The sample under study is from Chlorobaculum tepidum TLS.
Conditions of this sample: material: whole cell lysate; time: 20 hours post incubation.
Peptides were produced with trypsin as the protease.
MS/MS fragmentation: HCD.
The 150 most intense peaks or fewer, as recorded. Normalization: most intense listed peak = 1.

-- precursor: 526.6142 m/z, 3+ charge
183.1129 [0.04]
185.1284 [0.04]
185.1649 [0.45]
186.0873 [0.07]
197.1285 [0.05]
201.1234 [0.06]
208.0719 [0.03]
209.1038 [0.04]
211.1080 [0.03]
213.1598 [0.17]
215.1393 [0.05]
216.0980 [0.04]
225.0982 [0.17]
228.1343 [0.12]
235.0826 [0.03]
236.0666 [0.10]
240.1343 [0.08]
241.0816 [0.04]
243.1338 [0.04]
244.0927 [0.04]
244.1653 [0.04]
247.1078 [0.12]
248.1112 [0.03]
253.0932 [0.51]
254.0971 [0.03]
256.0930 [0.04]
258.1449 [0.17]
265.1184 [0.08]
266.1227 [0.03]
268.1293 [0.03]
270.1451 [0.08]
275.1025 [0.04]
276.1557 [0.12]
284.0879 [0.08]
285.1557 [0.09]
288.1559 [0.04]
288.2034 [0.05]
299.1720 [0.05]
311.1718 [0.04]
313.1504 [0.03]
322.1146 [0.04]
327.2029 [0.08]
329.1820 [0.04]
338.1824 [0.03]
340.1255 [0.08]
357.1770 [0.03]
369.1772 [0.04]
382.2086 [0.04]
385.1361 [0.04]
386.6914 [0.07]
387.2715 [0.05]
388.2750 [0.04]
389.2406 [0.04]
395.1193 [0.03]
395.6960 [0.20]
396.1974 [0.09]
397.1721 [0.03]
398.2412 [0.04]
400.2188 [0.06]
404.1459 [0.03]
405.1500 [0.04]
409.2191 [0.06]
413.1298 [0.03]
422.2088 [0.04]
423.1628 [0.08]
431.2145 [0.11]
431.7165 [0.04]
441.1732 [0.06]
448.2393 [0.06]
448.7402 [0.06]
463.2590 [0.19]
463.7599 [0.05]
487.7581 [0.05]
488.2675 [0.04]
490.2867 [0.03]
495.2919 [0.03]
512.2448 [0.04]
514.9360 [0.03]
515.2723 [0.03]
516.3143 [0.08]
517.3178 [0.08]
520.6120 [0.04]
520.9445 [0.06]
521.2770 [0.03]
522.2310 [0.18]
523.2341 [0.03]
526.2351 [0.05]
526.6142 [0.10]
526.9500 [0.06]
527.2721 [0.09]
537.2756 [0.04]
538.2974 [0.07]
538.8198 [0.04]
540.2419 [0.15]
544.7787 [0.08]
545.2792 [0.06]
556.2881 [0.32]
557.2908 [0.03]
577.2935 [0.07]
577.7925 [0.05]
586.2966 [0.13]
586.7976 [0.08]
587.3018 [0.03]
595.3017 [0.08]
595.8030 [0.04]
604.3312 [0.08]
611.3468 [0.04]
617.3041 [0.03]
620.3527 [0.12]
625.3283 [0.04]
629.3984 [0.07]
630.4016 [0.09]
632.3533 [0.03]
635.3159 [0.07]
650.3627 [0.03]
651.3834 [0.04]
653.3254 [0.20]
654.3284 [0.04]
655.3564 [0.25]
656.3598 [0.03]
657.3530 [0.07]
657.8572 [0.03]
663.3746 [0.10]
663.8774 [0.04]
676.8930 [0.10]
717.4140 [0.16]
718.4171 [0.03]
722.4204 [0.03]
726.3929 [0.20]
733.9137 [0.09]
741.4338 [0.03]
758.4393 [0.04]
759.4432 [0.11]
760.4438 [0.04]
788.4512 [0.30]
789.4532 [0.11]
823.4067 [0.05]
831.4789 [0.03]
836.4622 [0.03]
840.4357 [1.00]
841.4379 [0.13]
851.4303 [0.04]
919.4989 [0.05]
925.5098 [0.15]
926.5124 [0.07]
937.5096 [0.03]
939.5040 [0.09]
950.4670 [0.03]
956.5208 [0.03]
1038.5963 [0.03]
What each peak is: 276.1557 = y2 +EK; 389.2406 = y3 +I; 490.2867 = y4 +T; 604.3312 = y5 +N; 717.4140 = y6 +L; 788.4512 = y7 +A; 925.5098 = y8 +H; 463.2590 = y8^2; 1038.5963 = y9 +I; 663.3746 = y12^2 +STV; 253.0932 = b2 +DH; 340.1255 = b3 +S; 441.1732 = b4 +T; 540.2419 = b5 +V; 653.3254 = b6 +I; 395.6960 = b7^2 +H; 431.2145 = b8^2 +A; 487.7581 = b9^2 +L; 544.7787 = b10^2 +N; 595.3017 = b11^2 +T; 258.1449 = y2-H2O; 611.3468 = y11-NH3^2; 235.0826 = b2-H2O; 322.1146 = b3-H2O; 423.1628 = b4-H2O; 522.2310 = b5-H2O; 635.3159 = b6-H2O; 386.6914 = b7-H2O^2; 422.2088 = b8-H2O^2; 586.2966 = b11-H2O^2; 225.0982 = a2; 512.2448 = a5; 625.3283 = a6; 520.6120 = parent-H2O^3; 520.9445 = parent-NH3^3; 526.6142 = parent^3; 270.1451 = int STV-H2O; 288.1559 = int STV; 299.1720 = int ALN; 311.1718 = int LNT-H2O; 329.1820 = int LNT; 400.2188 = int ALNT; 254.0971 = b2 isotope; 396.1974 = b7^2 isotope; 431.7165 = b8^2 isotope; 463.7599 = y8^2 isotope; 521.2770 = parent-NH3^3 isotope; 523.2341 = b5-H2O isotope; 526.9500 = parent^3 isotope; 545.2792 = b10^2 isotope; 586.7976 = b11-H2O^2 isotope; 587.3018 = b11-H2O^2 2nd isotope; 595.8030 = b11^2 isotope; 654.3284 = b6 isotope; 663.8774 = y12^2 isotope; 718.4171 = y6 isotope; 789.4532 = y7 isotope; 926.5124 = y8 isotope
Likeliest peptide: DHSTVIHALNTIEK - 0.99
Modified residues: none
Monoisotopic mass: 1576.8209 Da
Mass error: -0.1 ppm
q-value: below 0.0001
Measured neutral mass: 1576.821 Da
Another precursor seems to contribute: EYELEVIR (2+, m/z 525.78): 288.2034 = y2; 387.2715 = y3; 516.3143 = y4; 629.3984 = y5; 758.4393 = y6